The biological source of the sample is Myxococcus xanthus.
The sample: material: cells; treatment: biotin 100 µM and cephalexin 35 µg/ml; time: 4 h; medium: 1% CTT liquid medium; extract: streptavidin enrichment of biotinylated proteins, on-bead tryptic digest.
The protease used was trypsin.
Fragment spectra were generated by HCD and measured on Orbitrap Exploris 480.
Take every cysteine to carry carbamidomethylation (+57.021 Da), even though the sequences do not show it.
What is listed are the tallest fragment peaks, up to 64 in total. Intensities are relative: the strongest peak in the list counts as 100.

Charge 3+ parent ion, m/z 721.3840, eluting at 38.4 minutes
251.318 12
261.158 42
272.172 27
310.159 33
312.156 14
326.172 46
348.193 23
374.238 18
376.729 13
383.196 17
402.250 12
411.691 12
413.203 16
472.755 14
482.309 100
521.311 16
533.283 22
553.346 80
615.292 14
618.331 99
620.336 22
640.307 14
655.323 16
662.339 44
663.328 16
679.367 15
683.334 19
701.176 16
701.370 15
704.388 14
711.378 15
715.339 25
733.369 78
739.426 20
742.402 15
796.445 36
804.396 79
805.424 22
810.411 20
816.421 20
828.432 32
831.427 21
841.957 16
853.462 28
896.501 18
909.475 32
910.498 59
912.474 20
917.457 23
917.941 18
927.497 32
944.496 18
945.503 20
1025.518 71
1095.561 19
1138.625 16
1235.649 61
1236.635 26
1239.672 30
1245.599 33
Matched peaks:
mz,ion
482.309,y4
618.331,y12²⁺
553.346,y5
1025.518,y10
1235.649,y12
910.498,y9
326.172,internal PLD
796.445,y7
909.475,b9-H2O
828.432,b8
927.497,b9
853.462,y8
272.172,y2
715.339,b7
810.411,b8-H2O
739.426,y6
944.496,y19-NH3²⁺
383.196,internal PLDG
640.307,b6-H2O
Top candidate: AWTEGLGLVPLDGGGWAPLPR (very high)
Elemental formula: C101H152N26O27
Calculated mass: 2161.1320 Da
Precursor mass error: -0.9 ppm
Order not fixed by the main ion series: A1-G7, P10-L11, P18-L19, P20-R21